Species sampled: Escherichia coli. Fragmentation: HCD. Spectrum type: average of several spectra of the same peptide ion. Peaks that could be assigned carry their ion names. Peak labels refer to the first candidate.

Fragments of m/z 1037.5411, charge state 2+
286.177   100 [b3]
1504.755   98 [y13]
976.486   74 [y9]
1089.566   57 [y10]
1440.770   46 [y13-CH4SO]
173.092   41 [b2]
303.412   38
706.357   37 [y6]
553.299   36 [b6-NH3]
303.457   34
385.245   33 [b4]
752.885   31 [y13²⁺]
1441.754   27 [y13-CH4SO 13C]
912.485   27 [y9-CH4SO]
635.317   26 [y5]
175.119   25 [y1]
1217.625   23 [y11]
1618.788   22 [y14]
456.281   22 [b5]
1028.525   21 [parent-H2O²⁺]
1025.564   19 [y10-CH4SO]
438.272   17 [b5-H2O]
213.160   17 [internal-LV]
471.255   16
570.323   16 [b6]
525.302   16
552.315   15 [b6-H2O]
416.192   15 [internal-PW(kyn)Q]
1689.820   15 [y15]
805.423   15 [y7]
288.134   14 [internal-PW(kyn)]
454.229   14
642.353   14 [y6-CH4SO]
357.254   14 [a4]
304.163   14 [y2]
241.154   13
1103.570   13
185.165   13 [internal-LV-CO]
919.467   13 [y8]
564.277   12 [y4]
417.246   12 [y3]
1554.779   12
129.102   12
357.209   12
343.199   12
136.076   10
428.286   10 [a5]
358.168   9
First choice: TALVANPW(kyn)QLGNVAAM(ox)LER (99%)
Modifications: oxidation to kynurenine on W8 and oxidation on M16 | Chemical formula: C90H148N26O28S | Matched intensity: 82% | Species: Escherichia coli